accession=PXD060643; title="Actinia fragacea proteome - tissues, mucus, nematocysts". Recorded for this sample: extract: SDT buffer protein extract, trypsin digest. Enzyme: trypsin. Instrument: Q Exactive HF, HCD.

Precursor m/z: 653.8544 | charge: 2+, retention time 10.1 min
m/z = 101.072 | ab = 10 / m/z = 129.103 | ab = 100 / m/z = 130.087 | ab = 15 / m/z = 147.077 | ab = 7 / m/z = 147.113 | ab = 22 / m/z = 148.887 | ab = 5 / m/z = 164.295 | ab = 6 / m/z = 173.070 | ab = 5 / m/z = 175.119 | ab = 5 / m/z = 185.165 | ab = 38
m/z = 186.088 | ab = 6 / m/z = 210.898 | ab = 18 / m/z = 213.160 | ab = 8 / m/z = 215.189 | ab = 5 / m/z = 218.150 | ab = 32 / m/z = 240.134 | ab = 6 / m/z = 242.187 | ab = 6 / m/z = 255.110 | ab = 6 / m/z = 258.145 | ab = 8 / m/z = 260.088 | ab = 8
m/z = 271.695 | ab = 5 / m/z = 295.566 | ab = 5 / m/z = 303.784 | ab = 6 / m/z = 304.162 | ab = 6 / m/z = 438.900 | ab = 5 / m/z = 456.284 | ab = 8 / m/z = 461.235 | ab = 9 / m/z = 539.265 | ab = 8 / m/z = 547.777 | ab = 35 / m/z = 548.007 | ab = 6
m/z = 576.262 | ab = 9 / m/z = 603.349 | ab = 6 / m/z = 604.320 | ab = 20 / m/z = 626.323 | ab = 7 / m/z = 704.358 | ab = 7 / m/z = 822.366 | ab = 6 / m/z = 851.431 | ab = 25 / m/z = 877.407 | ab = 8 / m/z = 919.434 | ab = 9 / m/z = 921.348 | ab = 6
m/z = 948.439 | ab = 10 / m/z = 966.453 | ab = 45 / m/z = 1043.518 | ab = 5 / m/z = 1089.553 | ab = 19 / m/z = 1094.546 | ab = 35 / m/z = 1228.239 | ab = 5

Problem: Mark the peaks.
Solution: {"y1": 147.113, "y2": 218.150, "y4": 461.235, "y5": 576.262, "y6": 704.358, "y7": 851.431, "y8": 966.453, "y9": 1094.546, "y9^2": 547.777, "y10^2": 604.320, "b2": 213.160, "b4": 456.284, "b5": 603.349, "b9": 1089.553, "y1-18": 129.103, "y1-17": 130.087, "y8-18": 948.439, "y9-17^2": 539.265, "a2": 185.165, "LK internal": 242.187, "immonium Q": 101.072}

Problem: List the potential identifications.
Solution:
1. VLKDFKDQDAK: 0.99

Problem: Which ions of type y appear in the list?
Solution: y1, y2, y4, y5, y6, y7, y8, y9 and y10.

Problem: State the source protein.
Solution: Adenylyl cyclase-associated protein 1-like isoform X1 (LOC116295482, A0A6P8HUW0, Actinia tenebrosa), residues 130 to 140.

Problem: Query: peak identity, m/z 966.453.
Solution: The signal at m/z 966.453 corresponds to y8, namely the last 8 residues (DFKDQDAK), charge 1+.

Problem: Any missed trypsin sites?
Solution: 2 missed, following K3 and K6.